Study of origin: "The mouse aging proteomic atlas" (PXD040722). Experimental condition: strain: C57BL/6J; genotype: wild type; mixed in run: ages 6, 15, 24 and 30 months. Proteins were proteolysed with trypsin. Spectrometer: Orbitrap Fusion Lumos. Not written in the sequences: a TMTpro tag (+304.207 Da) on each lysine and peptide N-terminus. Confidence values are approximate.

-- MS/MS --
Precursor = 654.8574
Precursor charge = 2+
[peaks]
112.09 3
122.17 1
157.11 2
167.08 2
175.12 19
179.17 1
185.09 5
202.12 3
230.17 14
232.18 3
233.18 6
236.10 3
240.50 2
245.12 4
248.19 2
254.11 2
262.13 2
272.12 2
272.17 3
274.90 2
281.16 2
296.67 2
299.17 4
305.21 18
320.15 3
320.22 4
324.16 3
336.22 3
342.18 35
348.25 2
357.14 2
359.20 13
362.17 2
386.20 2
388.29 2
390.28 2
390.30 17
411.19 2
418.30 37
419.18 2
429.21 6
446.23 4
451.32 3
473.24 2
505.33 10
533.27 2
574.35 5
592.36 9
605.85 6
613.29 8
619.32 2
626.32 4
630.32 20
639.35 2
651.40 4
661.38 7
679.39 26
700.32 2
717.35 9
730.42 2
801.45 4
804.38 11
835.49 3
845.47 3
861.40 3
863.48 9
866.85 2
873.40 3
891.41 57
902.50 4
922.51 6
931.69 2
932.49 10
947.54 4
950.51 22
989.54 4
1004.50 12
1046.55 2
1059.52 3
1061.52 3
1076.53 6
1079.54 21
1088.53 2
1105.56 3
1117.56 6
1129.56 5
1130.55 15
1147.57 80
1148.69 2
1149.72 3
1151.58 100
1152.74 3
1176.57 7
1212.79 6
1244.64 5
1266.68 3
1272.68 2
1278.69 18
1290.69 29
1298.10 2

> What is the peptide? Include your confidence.
#1 ISSSPSSPSR (99%)

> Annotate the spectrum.
y9 891.41
b1 418.30
y3-NH3 342.18
b4 679.39
b7 950.51
y6 630.32
y1 175.12
intact tag 305.21
a1 390.30
y3 359.20
y8 804.38
b2 505.33
b7-H2O 932.49
b6 863.48
y7 717.35
b3 592.36
y6-NH3 613.29
b4-H2O 661.38
a7 922.51
y4-NH3 429.21
b3-H2O 574.35
SP internal 185.09
a4 651.40
y2-NH3 245.12
y4 446.23
y9-H2O 873.40
immonium R-NH3 112.09
b6-H2O 845.47
y7-NH3 700.32
y1-H2O 157.11
SSP internal 272.12
SSP-H2O internal 254.11
SP-H2O internal 167.08
y5 533.27

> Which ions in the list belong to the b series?
b1, b2, b3, b4, b6 and b7.